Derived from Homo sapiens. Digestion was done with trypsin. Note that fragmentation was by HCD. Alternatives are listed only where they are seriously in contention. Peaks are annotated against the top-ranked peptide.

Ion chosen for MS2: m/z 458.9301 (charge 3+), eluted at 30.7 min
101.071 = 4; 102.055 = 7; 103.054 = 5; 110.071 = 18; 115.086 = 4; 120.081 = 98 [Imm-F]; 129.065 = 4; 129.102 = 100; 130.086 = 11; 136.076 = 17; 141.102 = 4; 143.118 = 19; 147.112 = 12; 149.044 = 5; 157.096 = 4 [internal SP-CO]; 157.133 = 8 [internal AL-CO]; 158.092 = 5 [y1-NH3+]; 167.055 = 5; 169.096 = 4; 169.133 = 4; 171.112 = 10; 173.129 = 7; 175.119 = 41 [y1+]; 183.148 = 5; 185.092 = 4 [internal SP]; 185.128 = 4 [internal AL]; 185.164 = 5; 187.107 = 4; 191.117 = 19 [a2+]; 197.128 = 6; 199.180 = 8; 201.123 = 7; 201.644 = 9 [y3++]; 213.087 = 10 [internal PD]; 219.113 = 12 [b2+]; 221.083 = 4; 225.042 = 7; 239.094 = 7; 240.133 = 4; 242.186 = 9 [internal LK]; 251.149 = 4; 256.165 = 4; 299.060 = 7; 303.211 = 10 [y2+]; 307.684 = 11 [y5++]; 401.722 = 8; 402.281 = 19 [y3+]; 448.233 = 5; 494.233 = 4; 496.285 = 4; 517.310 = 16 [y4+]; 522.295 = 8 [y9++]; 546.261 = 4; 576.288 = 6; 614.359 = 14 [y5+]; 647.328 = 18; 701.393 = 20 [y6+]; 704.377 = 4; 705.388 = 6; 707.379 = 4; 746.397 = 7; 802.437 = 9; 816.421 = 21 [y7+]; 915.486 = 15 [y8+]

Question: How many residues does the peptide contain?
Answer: 12 residues long.

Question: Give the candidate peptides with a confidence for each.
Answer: {"FALKVDSPDVKR": "99%"}

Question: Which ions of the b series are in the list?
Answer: b2.

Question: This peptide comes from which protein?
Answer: Hepatoma-derived growth factor-related protein 2 (HDGFL2, Q7Z4V5), residues 484 to 495.

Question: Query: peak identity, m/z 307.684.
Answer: m/z 307.684 is assigned as y5++, that is, the last 5 residues (PDVKR), charge 2+.